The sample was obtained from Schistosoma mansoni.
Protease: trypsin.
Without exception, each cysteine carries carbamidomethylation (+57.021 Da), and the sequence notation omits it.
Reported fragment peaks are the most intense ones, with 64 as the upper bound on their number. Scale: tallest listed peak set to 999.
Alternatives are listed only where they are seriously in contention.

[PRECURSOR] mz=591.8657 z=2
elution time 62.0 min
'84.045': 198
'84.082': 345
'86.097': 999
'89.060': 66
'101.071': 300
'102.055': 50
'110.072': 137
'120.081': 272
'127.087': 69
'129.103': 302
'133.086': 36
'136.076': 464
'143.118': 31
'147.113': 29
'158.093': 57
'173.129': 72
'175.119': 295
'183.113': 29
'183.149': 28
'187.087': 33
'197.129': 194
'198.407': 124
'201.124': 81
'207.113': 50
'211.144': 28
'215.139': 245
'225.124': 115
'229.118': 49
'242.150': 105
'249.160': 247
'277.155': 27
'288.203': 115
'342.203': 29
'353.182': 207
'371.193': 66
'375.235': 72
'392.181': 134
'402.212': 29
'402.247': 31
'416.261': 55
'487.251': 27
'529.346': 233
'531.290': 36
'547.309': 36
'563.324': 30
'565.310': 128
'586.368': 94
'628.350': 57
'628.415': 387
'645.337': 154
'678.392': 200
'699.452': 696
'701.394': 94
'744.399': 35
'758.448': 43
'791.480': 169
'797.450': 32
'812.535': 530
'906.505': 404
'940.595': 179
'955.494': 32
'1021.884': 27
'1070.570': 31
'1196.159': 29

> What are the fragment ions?
imm E-H2O = 84.045, imm L/I = 86.097, imm Q = 101.071, a1 = 102.055, y1-NH3 = 158.093, y1 = 175.119, a2 = 215.139, b2-H2O = 225.124, internal LQ = 242.150, y2 = 288.203, b3-H2O = 353.182, b3 = 371.193, y3 = 416.261, y4 = 529.346, y5 = 628.415, y6 = 699.452, y7 = 812.535, y8 = 940.595

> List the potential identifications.
- ELQLAVLQIR	0.99